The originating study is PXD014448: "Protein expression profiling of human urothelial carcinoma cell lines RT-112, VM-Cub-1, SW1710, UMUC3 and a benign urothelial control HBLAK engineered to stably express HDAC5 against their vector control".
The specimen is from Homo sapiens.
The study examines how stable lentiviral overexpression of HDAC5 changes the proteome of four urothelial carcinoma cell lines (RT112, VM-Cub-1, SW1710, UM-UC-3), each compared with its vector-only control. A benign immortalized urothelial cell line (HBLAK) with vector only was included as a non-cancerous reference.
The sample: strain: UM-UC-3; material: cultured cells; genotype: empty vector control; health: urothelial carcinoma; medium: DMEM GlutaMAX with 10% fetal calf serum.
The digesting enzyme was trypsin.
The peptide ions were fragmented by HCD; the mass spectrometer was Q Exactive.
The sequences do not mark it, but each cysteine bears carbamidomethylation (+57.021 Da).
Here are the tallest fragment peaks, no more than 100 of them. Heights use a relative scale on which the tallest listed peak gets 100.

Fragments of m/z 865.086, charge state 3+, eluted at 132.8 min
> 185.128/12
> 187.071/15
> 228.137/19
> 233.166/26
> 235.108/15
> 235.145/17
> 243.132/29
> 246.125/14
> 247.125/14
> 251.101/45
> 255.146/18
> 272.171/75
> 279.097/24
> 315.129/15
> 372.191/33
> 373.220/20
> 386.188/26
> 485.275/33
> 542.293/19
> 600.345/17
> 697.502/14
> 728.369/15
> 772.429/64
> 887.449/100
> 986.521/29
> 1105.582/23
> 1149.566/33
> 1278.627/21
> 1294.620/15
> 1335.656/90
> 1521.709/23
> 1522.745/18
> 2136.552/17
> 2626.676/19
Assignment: (-17.03)-QLFIGGEACLWGEYVDATNLTPR
Estimated probability: 99%
Molecular formula: C117H173N29O36S
Monoisotopic mass: 2592.2319 Da
Matched intensity: 62%
Cleavages seen: 13 of 22
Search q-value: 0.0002
Organism: Homo sapiens
Residues whose order the peaks leave open: Q1-F3, G6-E7, A8-L10, E13-Y14, A17-T18, N19-L20, P22-R23
Ion assignments: y8 at 887.45; y12 at 1335.66; y2 at 272.17; y7 at 772.43; b4 at 485.28; b3 at 372.19; y9 at 986.52; y13 at 1521.71; y11 at 1278.63; y3 at 373.22; b5 at 542.29; y2-NH3 at 255.15; y4-NH3^2 at 235.15; y5 at 600.35; internal GGEA at 315.13; internal GE at 187.07; b7 at 728.37